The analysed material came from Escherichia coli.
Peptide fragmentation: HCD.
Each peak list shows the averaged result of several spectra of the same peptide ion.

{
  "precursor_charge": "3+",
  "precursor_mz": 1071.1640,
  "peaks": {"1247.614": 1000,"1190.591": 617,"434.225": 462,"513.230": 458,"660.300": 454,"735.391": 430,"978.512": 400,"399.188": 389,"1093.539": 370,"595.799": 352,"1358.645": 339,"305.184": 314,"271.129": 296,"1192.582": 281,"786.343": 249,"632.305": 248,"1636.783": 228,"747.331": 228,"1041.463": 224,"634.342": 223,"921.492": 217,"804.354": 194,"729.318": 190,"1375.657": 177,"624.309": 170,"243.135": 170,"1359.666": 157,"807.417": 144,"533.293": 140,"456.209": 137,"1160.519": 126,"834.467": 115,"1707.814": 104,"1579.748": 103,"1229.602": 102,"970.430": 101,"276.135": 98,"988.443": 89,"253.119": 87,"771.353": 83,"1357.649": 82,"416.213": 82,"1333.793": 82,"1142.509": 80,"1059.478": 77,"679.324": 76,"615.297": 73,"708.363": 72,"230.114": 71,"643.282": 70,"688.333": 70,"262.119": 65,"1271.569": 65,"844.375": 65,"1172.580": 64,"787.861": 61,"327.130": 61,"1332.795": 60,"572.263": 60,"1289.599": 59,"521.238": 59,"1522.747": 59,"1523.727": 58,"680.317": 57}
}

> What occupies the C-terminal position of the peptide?
It is lysine (K).

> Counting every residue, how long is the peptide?
The peptide has 34 residues.

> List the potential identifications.
AAEQGGFSGPSATQSQAGGFQGPN(deam)GSVTTVESAK, confident, 99%

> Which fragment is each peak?
305.18,y3
434.23,y4
533.29,y5
634.34,y6
735.39,y7
834.47,y8
921.49,y9
978.51,y10
1093.54,y11
1190.59,y12
595.80,y12++
1247.61,y13
624.31,y13++
1375.66,y14
688.33,y14++
1522.75,y15
1579.75,y16
1636.78,y17
1707.81,y18
416.21,y4-H2O
1172.58,y12-H2O
1229.60,y13-H2O
615.30,y13-H2O++
1357.65,y14-H2O
643.28,b7-H2O
1271.57,b14-H2O
230.11,internal TQ
262.12,internal GGF
276.14,internal FQ
327.13,internal GPN(deam)G
456.21,internal PN(deam)GSV
572.26,internal PSATQS
1523.73,y15 M+1

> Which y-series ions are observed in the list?
y3, y4, y5, y6, y7, y8, y9, y10, y11, y12, y13, y14, y15, y16, y17 and y18.

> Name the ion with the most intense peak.
It is y13 at m/z 1247.614: the last 13 residues (GPNGSVTTVESAK), charge 1+.

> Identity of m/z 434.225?
The annotation at m/z 434.225 is y4, which stands for the last 4 residues (ESAK), charge 1+.

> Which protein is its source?
Protein YgiW (ygiW, P0ADU5), residues 20 to 53.